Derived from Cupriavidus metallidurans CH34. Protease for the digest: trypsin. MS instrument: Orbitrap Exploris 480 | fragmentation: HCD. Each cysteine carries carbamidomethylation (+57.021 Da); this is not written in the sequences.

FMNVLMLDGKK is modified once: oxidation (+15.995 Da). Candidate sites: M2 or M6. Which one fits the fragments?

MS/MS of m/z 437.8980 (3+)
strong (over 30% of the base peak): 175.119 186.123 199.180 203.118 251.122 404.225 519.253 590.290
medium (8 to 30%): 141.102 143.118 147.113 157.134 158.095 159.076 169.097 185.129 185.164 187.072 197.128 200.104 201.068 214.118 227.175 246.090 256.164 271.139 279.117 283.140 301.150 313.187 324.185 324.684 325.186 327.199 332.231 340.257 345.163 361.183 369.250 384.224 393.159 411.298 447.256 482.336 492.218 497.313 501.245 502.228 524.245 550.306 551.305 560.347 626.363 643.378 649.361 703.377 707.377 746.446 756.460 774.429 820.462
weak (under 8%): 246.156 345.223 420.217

Placement on M6 fits b3 at 393.159, y6 at 707.377 and y7 at 820.462; placement on M2 does not. FMNVLM[Oxidation]LDGKK, modified at M6.

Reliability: high, 99%
Ion assignments: y1 147.113, a2 251.122, b2 279.117, y3 332.231, b3 393.159, y4 447.256, y5 560.347, y6-CH4SO 643.378, y6 707.377, y7-CH4SO 756.460, y7 820.462